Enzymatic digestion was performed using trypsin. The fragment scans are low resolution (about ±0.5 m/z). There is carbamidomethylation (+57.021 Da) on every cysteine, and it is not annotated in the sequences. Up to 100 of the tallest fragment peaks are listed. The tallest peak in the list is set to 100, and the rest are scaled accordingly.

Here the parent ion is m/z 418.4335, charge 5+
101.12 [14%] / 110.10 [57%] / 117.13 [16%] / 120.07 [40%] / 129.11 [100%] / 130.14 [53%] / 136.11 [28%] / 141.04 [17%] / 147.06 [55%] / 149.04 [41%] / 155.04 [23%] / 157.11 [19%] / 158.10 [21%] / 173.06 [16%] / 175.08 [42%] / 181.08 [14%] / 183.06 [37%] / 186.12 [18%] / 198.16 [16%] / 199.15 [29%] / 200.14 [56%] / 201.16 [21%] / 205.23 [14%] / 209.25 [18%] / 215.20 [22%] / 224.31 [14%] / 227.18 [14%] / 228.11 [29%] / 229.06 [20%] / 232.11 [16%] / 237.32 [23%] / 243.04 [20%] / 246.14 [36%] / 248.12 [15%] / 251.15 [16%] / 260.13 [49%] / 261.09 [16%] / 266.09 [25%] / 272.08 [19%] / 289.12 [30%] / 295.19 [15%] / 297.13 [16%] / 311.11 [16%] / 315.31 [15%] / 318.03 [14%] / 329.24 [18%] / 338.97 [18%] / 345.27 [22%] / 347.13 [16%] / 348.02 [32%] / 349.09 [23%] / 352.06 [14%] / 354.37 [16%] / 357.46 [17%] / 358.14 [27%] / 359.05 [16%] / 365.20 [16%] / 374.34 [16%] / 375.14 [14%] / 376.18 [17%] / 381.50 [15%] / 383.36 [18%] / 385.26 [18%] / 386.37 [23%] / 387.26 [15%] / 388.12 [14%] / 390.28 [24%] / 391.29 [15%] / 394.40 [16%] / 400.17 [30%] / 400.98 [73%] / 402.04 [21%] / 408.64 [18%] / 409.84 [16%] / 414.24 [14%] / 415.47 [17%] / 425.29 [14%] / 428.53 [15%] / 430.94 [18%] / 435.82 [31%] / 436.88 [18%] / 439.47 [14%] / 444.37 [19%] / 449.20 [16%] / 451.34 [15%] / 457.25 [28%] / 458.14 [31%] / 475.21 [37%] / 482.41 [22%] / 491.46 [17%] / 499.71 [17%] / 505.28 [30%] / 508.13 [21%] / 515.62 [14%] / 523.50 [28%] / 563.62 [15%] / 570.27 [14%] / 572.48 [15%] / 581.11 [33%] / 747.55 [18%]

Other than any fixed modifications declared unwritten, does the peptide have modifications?
The answer is no.

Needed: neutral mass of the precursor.
It is 2087.131 Da, since (m/z − 1.00728) × 5 gives that value.

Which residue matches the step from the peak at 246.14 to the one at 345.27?
Gap: 99.13 | Match: valine (V) | Residue mass: 99.07

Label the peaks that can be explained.
147.06: y1 | 246.14: y2 | 345.27: y3 | 482.41: y4 | 747.55: y6 | 523.50: y9++ | 581.11: y10++ | 260.13: b2 | 475.21: b4 | 129.11: y1-H2O | 232.11: a2 | 110.10: Imm-H

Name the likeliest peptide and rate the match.
VCQSLINLDGKLHQHVVK
Confidence: 99%

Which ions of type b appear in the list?
b2 and b4.

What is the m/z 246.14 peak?
It is y2 at m/z 246.14: the last 2 residues (VK), charge 1+.